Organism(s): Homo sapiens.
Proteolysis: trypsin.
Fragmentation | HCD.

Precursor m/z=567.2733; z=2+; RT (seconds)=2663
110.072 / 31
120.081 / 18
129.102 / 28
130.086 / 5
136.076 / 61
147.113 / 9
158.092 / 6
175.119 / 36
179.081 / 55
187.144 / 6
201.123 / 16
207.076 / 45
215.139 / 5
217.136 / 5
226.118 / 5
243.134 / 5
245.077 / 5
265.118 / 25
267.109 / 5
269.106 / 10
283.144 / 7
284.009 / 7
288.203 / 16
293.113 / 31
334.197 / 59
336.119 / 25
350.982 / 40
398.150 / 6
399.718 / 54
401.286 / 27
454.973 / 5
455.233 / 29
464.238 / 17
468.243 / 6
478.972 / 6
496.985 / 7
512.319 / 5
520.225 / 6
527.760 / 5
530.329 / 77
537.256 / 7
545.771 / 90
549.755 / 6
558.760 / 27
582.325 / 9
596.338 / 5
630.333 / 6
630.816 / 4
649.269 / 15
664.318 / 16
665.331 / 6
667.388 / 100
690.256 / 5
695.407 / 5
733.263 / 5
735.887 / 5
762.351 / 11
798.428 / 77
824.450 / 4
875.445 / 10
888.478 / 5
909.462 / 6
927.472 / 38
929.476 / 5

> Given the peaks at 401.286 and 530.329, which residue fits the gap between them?
The gap amounts to 129.043; the matching residue is glutamate (E) at residue mass 129.043.

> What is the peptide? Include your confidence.
  (+43.01)-YEMHELLR, very strong, 99%

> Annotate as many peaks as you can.
y1 175.119
y2 288.203
y3 401.286
y4 530.329
y5 667.388
y5++ 334.197
y6 798.428
y6++ 399.718
y7 927.472
y7++ 464.238
b1 207.076
b2 336.119
b5 733.263
y1-NH3 158.092
y4-H2O 512.319
y7-H2O 909.462
y7-H2O++ 455.233
a1 179.081
prec-NH3++ 558.760
int EL-CO 215.139
int EL 243.134
int HE 267.109
int MH 269.106
int EMH 398.150
H immonium 110.072
Y immonium 136.076

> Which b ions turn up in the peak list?
b1, b2 and b5.